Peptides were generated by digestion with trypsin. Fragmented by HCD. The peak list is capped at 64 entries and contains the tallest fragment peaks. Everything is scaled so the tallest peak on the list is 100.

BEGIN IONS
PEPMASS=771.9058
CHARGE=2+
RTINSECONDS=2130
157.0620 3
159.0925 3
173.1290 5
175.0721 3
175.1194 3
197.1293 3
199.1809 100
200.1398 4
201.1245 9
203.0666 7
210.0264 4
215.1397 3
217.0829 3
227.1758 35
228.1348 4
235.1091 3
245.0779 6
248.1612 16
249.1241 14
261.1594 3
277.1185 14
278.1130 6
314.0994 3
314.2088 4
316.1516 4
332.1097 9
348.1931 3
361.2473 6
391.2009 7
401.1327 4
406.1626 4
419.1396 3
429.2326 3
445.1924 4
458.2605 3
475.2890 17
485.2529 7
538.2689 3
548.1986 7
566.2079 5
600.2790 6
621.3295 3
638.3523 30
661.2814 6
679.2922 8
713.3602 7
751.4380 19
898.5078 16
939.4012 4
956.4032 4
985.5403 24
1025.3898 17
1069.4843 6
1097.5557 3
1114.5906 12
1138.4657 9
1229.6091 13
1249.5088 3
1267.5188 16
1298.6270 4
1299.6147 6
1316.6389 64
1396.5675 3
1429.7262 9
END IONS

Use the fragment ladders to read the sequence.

The precursor, m/z 771.9058 with charge state 2+, has neutral mass 1541.797 Da.

y ladder, read from the C-terminal end, beginning with water plus a proton (19.018):
y2 248.1612: +229.1434 = maybe K + T; order not shown
y3 361.2473: +113.0861 = L/I
y4 475.2890: +114.0417 = N
y5 638.3523: +163.0633 = Y
y6 751.4380: +113.0857 = L/I
y7 898.5078: +147.0698 = F
y8 985.5403: +87.0325 = S
y9 1114.5906: +129.0503 = E
y10 1229.6091: +115.0185 = D
y11 1316.6389: +87.0298 = S
y12 1429.7262: +113.0873 = L/I
Between the last y ion and the whole peptide (MH+): 113.08 = L/I

b series, read from the N-terminus, beginning at a proton (1.007):
b2 227.1758: +226.1685 = tentatively L/I + L/I
b3 314.2088: +87.0330 = S
b4 429.2326: +115.0238 = D

Together the steps give LLSDESFLYNL[gap 229.1434], with each open stretch written as its mass. L is written for L/I.

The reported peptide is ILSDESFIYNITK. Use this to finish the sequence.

229.1434 = TK (calculated 229.143)
The whole peptide comes to 1541.798 Da, against 1541.797 measured.

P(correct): 99%
Fragment annotation: int. LS-CO = 173.13; int. SD-CO = 175.07; int. IT-H2O = 197.13; a2 = 199.18; int. NI-CO = 200.14; int. LS = 201.12; int. SD = 203.07; int. IT = 215.14; int. ES = 217.08; b2 = 227.18; int. NI = 228.13; int. SF = 235.11; int. DE = 245.08; y2 = 248.16; int. FI = 261.16; int. YN = 278.11; int. SDE-H2O = 314.10; b3 = 314.21; int. LSD = 316.15; int. SDE = 332.11; int. SFI = 348.19; y3 = 361.25; int. IYN = 391.20; int. SDES = 419.14; b4 = 429.23; int. LSDE = 445.19; y4-NH3 = 458.26; y4 = 475.29; int. FIYN = 538.27; y5-NH3 = 621.33; y5 = 638.35; y6 = 751.44; y7 = 898.51; y8 = 985.54; y9-NH3 = 1097.56; y9 = 1114.59; y10 = 1229.61; y11-H2O = 1298.63; y11-NH3 = 1299.61; y11 = 1316.64; y12 = 1429.73